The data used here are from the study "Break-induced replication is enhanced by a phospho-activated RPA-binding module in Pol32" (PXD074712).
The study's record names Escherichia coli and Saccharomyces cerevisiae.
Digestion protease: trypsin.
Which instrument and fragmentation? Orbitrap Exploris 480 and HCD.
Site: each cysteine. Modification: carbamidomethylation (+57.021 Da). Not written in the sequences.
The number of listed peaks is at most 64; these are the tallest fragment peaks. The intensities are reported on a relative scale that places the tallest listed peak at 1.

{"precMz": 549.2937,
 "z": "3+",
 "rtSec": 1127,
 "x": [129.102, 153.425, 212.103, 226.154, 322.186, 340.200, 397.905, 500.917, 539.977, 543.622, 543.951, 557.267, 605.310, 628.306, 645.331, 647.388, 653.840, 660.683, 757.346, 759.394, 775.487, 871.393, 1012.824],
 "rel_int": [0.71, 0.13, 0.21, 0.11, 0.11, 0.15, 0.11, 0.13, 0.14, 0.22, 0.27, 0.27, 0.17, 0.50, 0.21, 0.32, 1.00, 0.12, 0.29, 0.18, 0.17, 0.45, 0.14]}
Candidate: KPNPPIKNEADN[Ammonia-loss]GLR
Chance of being right: 70%
Precursor neutral mass: 1644.859 Da
Matched peaks:
653.840: y12++
628.306: y6
871.393: y8
647.388: b6
757.346: y7
557.267: y5
543.622: precursor-NH3+++
645.331: y12-NH3++
212.103: internal PN
759.394: y14++
605.310: y11++
775.487: b7
340.200: b3
322.186: b3-H2O
226.154: b2